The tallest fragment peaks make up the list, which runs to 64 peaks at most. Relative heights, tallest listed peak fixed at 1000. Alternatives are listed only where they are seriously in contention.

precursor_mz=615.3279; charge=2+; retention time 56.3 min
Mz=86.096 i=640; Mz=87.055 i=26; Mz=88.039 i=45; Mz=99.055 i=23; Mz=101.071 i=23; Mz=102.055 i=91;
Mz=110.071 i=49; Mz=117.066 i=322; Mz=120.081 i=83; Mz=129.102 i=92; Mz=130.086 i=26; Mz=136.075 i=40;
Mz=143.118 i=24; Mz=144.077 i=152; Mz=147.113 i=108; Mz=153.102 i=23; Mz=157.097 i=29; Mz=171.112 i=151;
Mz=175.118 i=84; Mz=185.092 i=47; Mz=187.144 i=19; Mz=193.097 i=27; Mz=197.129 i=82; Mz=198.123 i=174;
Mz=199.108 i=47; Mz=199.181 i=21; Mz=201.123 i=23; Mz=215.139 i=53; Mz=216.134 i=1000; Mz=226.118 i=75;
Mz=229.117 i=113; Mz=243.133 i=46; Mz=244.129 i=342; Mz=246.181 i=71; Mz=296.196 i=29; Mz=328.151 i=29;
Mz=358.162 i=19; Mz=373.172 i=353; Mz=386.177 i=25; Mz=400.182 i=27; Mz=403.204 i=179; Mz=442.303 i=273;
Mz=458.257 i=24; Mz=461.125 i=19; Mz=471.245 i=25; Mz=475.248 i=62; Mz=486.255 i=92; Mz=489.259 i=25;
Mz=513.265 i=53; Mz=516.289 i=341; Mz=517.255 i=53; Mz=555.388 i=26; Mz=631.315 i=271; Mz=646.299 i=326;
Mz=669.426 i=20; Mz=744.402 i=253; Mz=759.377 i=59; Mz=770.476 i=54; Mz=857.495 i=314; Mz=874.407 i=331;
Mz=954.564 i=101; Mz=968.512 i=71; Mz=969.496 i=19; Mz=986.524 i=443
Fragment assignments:
y1: 175.118
y4: 403.204
y5: 516.289
y6: 631.315
y7: 744.402
y9: 986.524
b2: 244.129
b3: 373.172
b4: 486.255
y4-NH3: 386.177
y9-H2O: 968.512
y9-NH3: 969.496
b2-H2O: 226.118
a1: 117.066
a2: 216.134
a4: 458.257
int. IG-CO: 143.118
int. IG: 171.112
int. VE-CO: 201.123
int. EL-CO: 215.139
int. VE: 229.117
int. EL: 243.133
int. ELID: 471.245
imm. L/I: 86.096
imm. N: 87.055
imm. D: 88.039
imm. E: 102.055
Potential peptides:
* (+57.02)-SVELIDIGGNR - 65%
* other - 35%
Precursor neutral mass: 1228.641 Da

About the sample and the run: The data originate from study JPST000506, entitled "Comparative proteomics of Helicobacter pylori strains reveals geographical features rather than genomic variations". Bacterial cell lysates digested with trypsin, with phosphopeptide analysis; LC-MS/MS on Q Exactive and TripleTOF 5600 instruments. The sample: organism: Helicobacter pylori. Digest: trypsin.